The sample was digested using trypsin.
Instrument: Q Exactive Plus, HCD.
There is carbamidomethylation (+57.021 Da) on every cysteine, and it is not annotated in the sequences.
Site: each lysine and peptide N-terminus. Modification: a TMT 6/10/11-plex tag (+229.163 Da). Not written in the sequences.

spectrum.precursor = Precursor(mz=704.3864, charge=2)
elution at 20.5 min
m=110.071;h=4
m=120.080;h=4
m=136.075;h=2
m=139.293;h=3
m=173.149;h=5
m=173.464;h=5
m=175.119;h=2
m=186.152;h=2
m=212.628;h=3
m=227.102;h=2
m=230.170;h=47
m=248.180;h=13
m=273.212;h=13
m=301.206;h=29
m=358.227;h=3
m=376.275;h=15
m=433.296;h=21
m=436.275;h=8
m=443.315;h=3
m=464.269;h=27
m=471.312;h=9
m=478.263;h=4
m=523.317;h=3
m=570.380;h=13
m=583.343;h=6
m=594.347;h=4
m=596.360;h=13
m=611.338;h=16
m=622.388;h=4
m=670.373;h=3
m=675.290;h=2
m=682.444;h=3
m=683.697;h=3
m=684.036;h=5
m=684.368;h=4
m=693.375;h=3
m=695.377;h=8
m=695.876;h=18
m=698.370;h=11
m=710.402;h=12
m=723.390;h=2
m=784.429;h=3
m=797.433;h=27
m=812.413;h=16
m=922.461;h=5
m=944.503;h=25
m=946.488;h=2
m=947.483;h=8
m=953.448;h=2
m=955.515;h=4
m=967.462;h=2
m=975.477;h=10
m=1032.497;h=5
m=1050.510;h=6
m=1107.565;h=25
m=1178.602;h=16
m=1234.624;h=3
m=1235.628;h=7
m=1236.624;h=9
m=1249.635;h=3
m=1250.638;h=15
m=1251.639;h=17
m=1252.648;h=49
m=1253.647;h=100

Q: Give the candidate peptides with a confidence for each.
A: AYFSNYGK
Est. probability: 99%

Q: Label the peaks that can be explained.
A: tag ion (230.170) | b1 (301.206) | b2 (464.269) | y5 (797.433) | y6 (944.503) | y7 (1107.565) | y2 (433.296) | prec-NH3 2+ (695.876) | b5 (812.413) | b3 (611.338) | y1 (376.275) | y3 (596.360) | a1 (273.212) | y4 (710.402) | b4 (698.370) | b6 (975.477) | a2 (436.275) | a6 (947.483) | prec-H2O 2+ (695.377) | a3 (583.343) | b7 (1032.497) | immonium F (120.080) | a4 (670.373) | y4-NH3 (693.375) | immonium Y (136.075)

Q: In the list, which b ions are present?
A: b1, b2, b3, b4, b5, b6 and b7.